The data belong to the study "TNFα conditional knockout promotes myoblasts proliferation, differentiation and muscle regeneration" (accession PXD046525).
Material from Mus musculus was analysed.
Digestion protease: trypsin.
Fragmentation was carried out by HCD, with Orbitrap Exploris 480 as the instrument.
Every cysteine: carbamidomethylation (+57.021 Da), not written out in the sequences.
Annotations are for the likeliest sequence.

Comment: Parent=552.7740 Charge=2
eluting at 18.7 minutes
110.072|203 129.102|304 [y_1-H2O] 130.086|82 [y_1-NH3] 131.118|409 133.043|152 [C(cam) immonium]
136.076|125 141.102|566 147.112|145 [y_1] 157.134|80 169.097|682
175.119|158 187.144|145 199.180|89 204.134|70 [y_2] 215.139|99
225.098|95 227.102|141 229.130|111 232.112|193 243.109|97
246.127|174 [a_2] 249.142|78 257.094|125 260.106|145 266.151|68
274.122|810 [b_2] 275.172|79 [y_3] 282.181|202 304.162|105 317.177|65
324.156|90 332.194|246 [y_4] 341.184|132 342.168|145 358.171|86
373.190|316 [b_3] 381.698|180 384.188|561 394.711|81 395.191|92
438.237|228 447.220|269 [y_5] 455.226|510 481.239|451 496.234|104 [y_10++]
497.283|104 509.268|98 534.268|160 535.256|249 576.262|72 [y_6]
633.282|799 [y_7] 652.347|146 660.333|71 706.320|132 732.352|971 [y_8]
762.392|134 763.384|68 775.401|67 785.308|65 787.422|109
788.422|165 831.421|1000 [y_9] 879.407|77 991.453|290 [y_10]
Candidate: ICVVGEN[Deamidated]GAGK
Match confidence: 99%
Molecular formula: C45H77N13O17S
Monoisotopic mass: 1103.5281 Da
Error: +4.8 ppm
Backbone bonds with an ion: 10 of 10
Protein's organism: Mus musculus
Residues the ladder does not order: none